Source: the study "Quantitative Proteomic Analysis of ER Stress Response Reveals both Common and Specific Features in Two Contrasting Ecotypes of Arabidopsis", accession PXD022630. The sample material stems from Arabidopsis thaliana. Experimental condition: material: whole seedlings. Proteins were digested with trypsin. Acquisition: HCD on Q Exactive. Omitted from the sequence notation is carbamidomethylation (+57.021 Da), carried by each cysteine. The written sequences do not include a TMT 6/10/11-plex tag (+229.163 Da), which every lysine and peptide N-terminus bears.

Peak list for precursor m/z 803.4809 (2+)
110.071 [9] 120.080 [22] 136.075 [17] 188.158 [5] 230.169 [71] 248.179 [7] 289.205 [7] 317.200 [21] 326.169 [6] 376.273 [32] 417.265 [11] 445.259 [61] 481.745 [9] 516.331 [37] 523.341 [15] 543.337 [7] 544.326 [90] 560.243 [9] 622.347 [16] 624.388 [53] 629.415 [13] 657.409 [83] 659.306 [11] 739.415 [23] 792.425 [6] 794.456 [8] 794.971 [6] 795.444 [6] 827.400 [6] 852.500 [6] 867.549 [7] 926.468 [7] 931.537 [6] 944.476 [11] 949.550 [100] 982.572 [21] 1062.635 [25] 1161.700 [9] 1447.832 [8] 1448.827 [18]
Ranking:
* SQVLPIDTFK [0.99]
Monoisotopic mass: 1604.9543 Da
Protein match: MATH domain-containing protein (At3g20370, A0A384KW99)
Specificity: one end was not made by the enzyme
Explained peaks:
imm. F	120.080
intact tag	230.169
a1	289.205
b1	317.200
PID internal	326.169
y1	376.273
a2	417.265
b2	445.259
a3	516.331
y2	523.341
b3	544.326
y3	624.388
a4	629.415
b4	657.409
y4	739.415
precursor-NH3^2	794.971
y5	852.500
b6	867.549
y6-H2O	931.537
y6	949.550
b7	982.572
y7	1062.635
y8	1161.700